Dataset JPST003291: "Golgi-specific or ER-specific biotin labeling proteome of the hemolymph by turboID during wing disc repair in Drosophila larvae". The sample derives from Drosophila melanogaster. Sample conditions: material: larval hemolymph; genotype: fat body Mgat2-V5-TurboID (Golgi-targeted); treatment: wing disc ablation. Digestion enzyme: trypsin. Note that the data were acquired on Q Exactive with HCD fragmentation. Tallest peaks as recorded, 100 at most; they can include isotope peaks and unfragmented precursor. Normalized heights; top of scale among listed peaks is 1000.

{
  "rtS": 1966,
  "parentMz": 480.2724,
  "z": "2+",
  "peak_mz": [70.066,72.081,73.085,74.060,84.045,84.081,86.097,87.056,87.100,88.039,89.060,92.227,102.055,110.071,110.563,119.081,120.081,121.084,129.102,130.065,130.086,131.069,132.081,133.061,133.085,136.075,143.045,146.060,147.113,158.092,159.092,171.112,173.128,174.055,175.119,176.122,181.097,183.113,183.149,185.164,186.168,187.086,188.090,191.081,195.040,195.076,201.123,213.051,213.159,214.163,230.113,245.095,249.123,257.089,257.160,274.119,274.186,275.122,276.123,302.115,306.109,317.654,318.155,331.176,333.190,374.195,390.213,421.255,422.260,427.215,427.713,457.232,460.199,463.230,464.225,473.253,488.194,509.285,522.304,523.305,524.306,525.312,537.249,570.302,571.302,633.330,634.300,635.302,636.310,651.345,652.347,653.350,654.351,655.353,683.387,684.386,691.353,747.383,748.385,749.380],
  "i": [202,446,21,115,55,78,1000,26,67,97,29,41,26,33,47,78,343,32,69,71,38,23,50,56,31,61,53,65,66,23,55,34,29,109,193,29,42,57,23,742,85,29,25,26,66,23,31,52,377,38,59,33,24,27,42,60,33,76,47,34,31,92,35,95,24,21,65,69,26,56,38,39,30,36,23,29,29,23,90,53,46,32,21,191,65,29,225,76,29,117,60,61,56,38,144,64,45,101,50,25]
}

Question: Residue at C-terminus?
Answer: Lysine, symbol K.

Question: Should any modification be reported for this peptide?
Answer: Yes, report oxidation on M5.

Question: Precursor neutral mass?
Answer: That works out to 958.530 Da: (m/z − 1.00728) × 2.

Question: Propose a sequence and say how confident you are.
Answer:
- LVLPM[+15.9949]GWK | confident

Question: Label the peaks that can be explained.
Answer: 70.066 -> imm P, 72.081 -> imm V, 73.085 -> imm V isotope, 84.081 -> imm K-NH3, 86.097 -> imm L/I, 87.100 -> imm L/I isotope, 129.102 -> y1-H2O, 130.086 -> y1-NH3, 147.113 -> y1, 159.092 -> imm W, 185.164 -> a2, 186.168 -> a2 isotope, 213.159 -> b2, 214.163 -> b2 isotope, 245.095 -> PM[+15.9949] internal, 302.115 -> PM[+15.9949]G internal, 317.654 -> y5++, 318.155 -> y5++ isotope, 333.190 -> y2, 374.195 -> y6++, 390.213 -> y3, 488.194 -> PM[+15.9949]GW internal, 537.249 -> y4, 570.302 -> y5-CH4SO, 571.302 -> y5-CH4SO isotope, 634.300 -> y5, 635.302 -> y5 isotope, 636.310 -> y5 2nd isotope, 683.387 -> y6-CH4SO, 684.386 -> y6-CH4SO isotope, 747.383 -> y6, 748.385 -> y6 isotope

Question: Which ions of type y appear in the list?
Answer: y1, y2, y3, y4, y5 and y6.